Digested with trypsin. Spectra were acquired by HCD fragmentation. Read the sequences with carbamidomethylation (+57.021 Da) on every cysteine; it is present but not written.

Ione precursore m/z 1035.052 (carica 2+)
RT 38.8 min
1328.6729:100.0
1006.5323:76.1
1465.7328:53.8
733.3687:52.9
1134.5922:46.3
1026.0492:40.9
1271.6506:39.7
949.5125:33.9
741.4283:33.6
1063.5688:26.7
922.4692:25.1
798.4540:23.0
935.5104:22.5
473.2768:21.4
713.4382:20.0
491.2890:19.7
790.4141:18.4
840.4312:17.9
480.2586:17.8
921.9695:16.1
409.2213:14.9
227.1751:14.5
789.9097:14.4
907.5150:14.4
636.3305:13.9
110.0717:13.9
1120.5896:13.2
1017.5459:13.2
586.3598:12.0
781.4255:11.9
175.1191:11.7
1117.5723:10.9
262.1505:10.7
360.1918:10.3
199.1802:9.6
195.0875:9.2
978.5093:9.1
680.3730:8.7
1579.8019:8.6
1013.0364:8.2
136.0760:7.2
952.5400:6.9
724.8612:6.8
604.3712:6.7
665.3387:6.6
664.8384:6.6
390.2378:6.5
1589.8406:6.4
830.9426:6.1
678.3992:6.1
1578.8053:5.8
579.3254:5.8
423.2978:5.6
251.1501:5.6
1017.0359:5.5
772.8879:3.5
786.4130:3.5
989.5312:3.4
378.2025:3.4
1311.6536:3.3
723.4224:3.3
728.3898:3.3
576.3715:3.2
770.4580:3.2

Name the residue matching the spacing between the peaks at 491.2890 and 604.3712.
Gap of 113.0822 observed, consistent with residue mass 113.0841 for leucine or isoleucine (L/I).

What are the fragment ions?
175.1191 = y1 | 262.1505 = y2 | 409.2213 = y3 | 480.2586 = y4 | 579.3254 = y5 | 680.3730 = y6 | 781.4255 = y7 | 949.5125 = y9 | 1006.5323 = y10 | 1134.5922 = y11 | 1271.6506 = y12 | 636.3305 = y12++ | 1328.6729 = y13 | 664.8384 = y13++ | 1465.7328 = y14 | 733.3687 = y14++ | 1578.8053 = y15 | 789.9097 = y15++ | 840.4312 = y16++ | 921.9695 = y17++ | 978.5093 = y18++ | 227.1751 = b2 | 390.2378 = b3 | 491.2890 = b4 | 604.3712 = b5 | 741.4283 = b6 | 798.4540 = b7 | 935.5104 = b8 | 1063.5688 = b9 | 1120.5896 = b10 | 1589.8406 = b15 | 830.9426 = b16++ | 1117.5723 = y11-NH3 | 1311.6536 = y13-NH3 | 724.8612 = y14-NH3++ | 473.2768 = b4-H2O | 586.3598 = b5-H2O | 723.4224 = b6-H2O | 786.4130 = b15-H2O++ | 199.1802 = a2 | 713.4382 = a6 | 770.4580 = a7 | 907.5150 = a8 | 1026.0492 = p-H2O++ | 195.0875 = int(HG) | 251.1501 = int(LH) | 360.1918 = int(LYT-H2O) | 378.2025 = int(LYT) | 110.0717 = H immonium | 136.0760 = Y immonium | 665.3387 = y13++ iso1 | 790.4141 = y15++ iso1 | 922.4692 = y17++ iso1 | 1579.8019 = y15 iso1

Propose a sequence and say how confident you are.
LLYTLHGHQGPATTVAFSR
Reliability: 0.99

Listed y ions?
y1, y2, y3, y4, y5, y6, y7, y9, y10, y11, y12, y13, y14, y15, y16, y17 and y18.